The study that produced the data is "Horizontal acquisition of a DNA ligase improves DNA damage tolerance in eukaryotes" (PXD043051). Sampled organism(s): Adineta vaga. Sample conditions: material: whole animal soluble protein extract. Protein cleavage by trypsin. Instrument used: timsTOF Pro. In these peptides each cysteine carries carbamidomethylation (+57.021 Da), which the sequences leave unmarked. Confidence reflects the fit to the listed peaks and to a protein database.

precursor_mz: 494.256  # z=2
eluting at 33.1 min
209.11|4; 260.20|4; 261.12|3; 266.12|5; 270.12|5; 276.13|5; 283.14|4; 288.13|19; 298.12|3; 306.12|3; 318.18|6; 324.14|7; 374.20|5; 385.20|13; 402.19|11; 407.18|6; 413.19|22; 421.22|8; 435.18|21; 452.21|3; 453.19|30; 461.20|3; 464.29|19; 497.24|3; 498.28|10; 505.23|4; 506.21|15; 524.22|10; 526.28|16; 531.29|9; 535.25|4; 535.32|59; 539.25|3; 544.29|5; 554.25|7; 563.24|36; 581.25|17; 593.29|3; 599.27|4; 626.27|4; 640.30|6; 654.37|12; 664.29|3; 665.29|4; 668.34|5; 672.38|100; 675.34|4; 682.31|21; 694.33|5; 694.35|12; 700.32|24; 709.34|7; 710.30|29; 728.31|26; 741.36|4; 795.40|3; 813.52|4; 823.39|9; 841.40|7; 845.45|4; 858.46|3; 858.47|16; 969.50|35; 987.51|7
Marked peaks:
  260.20 y2
  266.12 int. HAG
  288.13 a2
  298.12 b2-H2O
  318.18 int. GFL
  324.14 int. WH
  413.19 int. HAGF
  421.22 y7-NH3^2
  435.18 b3-H2O
  452.21 int. WHAG
  453.19 b3
  464.29 y4
  506.21 b4-H2O
  524.22 b4
  535.32 y5
  563.24 b5-H2O
  581.25 b5
  672.38 y6
  700.32 a6
  710.30 b6-H2O
  728.31 b6
  823.39 b7-H2O
  841.40 b7
  858.47 y7
  987.51 parent
Top candidate: EWHAGFLK (confidence 99%)
Modifications: none
Elemental formula: C48H66N12O11
Explained intensity: 66%
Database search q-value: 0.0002
Observed mass: 986.497 Da
Order not shown by the fragments: none